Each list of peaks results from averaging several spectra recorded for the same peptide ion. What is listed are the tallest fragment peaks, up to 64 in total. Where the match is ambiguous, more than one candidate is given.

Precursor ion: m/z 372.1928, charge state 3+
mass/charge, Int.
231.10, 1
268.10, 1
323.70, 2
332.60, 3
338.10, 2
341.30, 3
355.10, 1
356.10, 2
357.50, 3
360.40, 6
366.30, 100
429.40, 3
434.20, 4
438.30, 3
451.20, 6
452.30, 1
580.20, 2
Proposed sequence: Q(-17.03)KGHTELYR
ID confidence: 99%
Also possible: none
Modifications: cyclisation to pyroglutamate on Q1 | Chemical formula: C49H75N15O15 | Calculated mass: 1113.5567 Da | Matched intensity: 82% | Bonds covered: 5 of 8 | From protein: Nitrogen regulatory protein P-II 1 (glnB, P0A9Z1) | Organism: Escherichia coli | Residues whose order the peaks leave open: Q1-K2, G3-H4, Y8-R9
Peak annotations: 338.10 (y2), 341.30 (y5^2), 366.30 (precursor-H2O^3), 438.30 (y7^2), 451.20 (y3), 452.30 (y3+i), 580.20 (y4)

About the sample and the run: Organism: Escherichia coli. Fragmentation technique: CID. Fragments were measured at unit resolution, so match them within 0.5 m/z.